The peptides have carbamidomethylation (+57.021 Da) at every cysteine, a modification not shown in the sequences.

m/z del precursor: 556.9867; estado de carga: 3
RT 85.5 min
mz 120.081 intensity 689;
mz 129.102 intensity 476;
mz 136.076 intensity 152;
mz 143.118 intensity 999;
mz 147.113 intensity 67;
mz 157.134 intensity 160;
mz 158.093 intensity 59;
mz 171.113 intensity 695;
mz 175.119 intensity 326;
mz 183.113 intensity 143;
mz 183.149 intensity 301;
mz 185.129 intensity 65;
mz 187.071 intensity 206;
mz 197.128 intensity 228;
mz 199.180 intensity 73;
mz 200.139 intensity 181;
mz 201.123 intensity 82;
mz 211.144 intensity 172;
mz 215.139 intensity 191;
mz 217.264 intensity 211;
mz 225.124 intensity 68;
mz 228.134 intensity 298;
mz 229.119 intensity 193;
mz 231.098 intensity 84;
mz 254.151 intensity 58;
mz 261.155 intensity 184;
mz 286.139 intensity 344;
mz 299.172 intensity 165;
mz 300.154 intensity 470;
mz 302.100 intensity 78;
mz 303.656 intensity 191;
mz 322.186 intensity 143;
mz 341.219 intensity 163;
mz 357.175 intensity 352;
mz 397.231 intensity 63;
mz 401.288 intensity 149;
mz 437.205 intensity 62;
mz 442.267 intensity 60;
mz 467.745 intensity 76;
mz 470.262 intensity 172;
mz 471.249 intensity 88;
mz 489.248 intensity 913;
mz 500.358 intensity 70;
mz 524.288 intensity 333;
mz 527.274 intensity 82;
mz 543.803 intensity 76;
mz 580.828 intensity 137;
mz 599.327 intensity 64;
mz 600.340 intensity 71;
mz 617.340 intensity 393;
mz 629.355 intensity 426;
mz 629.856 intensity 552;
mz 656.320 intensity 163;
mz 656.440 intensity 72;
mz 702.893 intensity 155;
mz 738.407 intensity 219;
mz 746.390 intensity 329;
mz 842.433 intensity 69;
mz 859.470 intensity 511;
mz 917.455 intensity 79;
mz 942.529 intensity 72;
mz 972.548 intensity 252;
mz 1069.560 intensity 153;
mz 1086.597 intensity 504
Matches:
1. LGIDAINLLEKPMNK 0.90
Mods: none | Explained intensity: 48% | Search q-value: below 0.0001 | Neutral mass: 1667.938 Da
Explained peaks:
- 143.118: a2
- 489.248: y4
- 171.113: b2
- 859.470: y7
- 1086.597: y9
- 129.102: y1-18
- 300.154: internal IDA
- 617.340: y5
- 286.139: internal GID
- 746.390: y6
- 972.548: y8
- 261.155: y2
- 470.262: b5
- 299.172: internal AIN
- 341.219: internal INL
- 1069.560: y9-17
- 543.803: y9^2+
- 600.340: y10^2+
- 842.433: y7-17
- 147.113: y1
- 442.267: a5
Likely also present: QLDEGIAGDNVGVLLR/3 at m/z 556.96, with y1 175.119, b3 357.175, y3 401.288, y4 500.358, b6 656.320, y6 656.440

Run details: Species of origin: Streptococcus mutans serotype C. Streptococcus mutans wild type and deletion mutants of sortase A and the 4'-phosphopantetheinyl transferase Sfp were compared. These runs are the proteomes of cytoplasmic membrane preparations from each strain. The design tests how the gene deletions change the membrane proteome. Conditions of this sample: material: cytoplasmic membrane; medium: Terleckyj defined medium; genotype: wild type. Cleavage enzyme: trypsin. The peptides were measured on Q Exactive HF.